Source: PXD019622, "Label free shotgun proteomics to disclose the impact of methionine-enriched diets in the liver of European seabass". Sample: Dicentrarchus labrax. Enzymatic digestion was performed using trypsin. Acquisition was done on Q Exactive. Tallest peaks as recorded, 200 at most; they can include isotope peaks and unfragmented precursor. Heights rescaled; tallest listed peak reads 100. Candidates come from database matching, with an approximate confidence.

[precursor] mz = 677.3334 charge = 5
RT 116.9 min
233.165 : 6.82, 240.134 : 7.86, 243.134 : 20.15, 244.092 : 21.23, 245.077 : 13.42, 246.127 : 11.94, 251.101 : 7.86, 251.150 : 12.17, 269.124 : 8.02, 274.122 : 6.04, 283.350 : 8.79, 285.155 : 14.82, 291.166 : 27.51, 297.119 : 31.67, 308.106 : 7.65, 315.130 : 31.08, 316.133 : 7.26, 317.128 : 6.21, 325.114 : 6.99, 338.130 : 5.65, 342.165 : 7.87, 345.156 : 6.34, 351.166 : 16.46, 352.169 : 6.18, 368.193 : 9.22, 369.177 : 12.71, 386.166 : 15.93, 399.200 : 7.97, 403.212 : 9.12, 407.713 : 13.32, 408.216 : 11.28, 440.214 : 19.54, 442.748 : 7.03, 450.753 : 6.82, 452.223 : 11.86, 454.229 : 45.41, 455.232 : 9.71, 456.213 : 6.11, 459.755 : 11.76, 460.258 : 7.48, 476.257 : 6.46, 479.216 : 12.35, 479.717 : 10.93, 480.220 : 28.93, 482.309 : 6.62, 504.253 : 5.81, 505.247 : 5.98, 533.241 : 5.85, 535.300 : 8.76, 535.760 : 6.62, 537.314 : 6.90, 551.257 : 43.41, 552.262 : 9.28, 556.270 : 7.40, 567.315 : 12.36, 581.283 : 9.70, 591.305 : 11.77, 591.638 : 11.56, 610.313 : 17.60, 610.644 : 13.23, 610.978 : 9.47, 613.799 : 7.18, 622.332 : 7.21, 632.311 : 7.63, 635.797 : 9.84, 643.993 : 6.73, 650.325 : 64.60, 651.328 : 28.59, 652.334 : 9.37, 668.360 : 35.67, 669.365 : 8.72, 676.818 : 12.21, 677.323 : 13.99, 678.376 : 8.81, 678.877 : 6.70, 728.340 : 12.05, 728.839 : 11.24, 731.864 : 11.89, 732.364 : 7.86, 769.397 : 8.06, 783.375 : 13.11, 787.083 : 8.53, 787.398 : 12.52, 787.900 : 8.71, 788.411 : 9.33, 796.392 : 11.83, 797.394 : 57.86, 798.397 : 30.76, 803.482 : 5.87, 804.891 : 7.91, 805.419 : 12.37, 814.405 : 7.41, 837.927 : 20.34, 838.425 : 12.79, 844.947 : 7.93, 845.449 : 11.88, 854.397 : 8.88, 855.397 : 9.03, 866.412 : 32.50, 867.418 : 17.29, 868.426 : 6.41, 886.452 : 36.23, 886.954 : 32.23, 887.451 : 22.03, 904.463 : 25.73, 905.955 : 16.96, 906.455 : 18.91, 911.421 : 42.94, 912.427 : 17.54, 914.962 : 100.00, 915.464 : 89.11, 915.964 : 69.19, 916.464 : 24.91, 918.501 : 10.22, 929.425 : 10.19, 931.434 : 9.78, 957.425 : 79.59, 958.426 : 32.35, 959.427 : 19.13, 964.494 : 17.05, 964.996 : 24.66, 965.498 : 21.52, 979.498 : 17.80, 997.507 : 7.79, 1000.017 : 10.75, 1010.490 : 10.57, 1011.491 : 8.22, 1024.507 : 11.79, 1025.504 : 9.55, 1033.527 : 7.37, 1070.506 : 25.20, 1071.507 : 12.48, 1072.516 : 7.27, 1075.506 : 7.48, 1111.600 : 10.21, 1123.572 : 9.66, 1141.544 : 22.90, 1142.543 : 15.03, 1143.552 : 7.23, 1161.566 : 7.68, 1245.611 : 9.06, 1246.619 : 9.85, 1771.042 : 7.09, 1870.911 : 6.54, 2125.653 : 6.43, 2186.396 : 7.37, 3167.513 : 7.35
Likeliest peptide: DNLHAVFC(+57.02)LAENAVGPTATRPDDIHTLYSGK, firm
PTMs: carbamidomethylation on C8; Molecular formula: C147H228N42O48S; Explained intensity: 69%; Residues whose order the peaks leave open: D1-H4, A18-R20, P21-D22, S29-K31
Matched peaks: 244.09 int(EN); 246.13 int(C(+57.02)L-28); 251.10 int(YS); 251.15 int(LH); 274.12 int(C(+57.02)L); 285.16 int(NAV); 291.17 y3; 297.12 int(AEN-18); 308.11 int(FC(+57.02)); 315.13 int(AEN); 316.13 int(AEN) isotope; 345.16 int(C(+57.02)LA); 386.17 int(AENA); 399.20 b7(2+); 403.21 y7(2+); 450.75 y8-18(2+); 452.22 a4; 454.23 y4; 455.23 y4 isotope; 459.76 y8(2+); 460.26 y8(2+) isotope; 479.22 b8(2+); 479.72 b8(2+) isotope; 480.22 b4; 533.24 b5-18; 535.76 b9(2+); 551.26 b5; 552.26 b5 isotope; 567.32 y5; 591.31 y16(3+); 591.64 y16(3+) isotope; 610.31 y17(3+); 610.64 y17(3+) isotope; 610.98 y17(3+) 2nd isotope; 622.33 a6; 632.31 b6-18; 635.80 b11(2+); 650.33 b6; 651.33 b6 isotope; 652.33 b6 2nd isotope; 668.36 y6; 669.37 y6 isotope; 728.34 b13(2+); 728.84 b13(2+) isotope; 769.40 a7; 787.40 y14(2+); 787.90 y14(2+) isotope; 797.39 b7; 798.40 b7 isotope; 805.42 y7; 837.93 y15(2+); 838.43 y15(2+) isotope; 886.45 y16(2+); 886.95 y16(2+) isotope; 887.45 y16(2+) 2nd isotope; 905.96 y17-18(2+); 906.46 y17-18(2+) isotope; 914.96 y17(2+); 915.46 y17(2+) isotope; 915.96 y17(2+) 2nd isotope; 916.46 y17(2+) 3rd isotope; 918.50 y8; 929.43 a8; 957.43 b8; 958.43 b8 isotope; 959.43 b8 2nd isotope; 964.49 y18(2+); 965.00 y18(2+) isotope; 965.50 y18(2+) 2nd isotope; 1000.02 y19(2+); 1033.53 y9; 1070.51 b9; 1071.51 b9 isotope; 1072.52 b9 2nd isotope; 1141.54 b10; 1142.54 b10 isotope; 1143.55 b10 2nd isotope; 1245.61 y11; 1246.62 y11 isotope